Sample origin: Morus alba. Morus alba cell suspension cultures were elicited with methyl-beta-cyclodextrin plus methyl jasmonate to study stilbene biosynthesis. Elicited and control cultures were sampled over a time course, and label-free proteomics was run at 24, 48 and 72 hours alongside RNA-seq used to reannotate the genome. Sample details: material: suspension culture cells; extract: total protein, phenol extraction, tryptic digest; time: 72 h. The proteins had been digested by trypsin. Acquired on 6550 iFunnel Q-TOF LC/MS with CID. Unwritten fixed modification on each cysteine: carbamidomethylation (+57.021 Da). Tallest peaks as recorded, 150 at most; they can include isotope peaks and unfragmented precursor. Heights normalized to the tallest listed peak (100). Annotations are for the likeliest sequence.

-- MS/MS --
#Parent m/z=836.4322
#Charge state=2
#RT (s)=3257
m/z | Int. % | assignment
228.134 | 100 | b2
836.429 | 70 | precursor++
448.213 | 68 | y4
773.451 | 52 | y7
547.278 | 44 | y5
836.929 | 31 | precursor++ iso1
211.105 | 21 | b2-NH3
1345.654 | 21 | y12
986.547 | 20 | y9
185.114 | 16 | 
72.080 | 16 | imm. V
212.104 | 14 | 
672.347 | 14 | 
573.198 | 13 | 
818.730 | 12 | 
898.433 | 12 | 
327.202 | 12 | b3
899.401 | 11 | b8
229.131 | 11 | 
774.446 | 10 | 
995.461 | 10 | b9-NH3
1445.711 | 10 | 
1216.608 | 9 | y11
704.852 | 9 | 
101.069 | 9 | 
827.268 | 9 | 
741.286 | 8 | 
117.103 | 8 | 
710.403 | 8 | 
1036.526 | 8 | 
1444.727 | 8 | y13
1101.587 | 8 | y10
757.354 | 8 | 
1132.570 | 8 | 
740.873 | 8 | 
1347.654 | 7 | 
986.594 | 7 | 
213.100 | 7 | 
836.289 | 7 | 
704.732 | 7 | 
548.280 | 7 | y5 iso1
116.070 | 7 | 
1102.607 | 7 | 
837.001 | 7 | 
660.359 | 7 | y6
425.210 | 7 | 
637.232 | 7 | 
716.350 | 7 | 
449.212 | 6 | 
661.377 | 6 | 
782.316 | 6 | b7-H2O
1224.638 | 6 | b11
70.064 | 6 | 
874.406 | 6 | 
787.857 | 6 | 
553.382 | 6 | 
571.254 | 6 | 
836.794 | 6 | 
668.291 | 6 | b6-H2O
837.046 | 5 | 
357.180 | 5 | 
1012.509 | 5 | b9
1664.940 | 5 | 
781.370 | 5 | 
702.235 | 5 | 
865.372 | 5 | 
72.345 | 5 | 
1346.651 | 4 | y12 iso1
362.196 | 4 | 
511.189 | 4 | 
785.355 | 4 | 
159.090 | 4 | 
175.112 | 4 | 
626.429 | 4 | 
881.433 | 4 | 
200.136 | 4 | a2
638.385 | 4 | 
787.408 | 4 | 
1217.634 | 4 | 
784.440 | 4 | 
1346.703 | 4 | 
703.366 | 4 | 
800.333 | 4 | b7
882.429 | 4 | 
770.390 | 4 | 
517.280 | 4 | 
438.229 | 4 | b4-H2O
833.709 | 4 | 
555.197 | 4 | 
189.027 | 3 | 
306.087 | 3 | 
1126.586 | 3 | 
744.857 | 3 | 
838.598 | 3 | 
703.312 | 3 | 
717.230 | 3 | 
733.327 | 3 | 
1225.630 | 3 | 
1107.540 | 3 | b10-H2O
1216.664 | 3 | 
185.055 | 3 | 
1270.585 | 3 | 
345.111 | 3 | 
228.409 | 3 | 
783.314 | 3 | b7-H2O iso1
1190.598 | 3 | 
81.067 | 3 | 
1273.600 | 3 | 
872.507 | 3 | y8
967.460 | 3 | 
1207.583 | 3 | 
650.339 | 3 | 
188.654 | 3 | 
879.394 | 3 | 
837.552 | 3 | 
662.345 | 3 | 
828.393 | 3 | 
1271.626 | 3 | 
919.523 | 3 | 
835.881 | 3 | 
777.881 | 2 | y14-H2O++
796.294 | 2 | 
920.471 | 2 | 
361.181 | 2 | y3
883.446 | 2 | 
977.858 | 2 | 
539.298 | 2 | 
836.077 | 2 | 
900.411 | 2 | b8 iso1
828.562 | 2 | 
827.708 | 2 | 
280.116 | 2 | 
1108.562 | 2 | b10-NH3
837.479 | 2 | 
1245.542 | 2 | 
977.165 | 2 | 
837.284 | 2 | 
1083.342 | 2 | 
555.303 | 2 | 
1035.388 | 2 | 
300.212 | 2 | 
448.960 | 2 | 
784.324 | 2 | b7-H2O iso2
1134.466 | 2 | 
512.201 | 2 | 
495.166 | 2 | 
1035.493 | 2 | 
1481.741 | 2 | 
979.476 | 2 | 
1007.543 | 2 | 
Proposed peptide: VQVEDDNVLLVSGER - 99%
Chemical formula: C70H118N20O27
Monoisotopic mass: 1670.8475 Da
Error: +1.4 ppm
Intensity explained: 51%
Bond coverage: 11 of 14
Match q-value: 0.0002
Precursor neutral mass: 1670.850 Da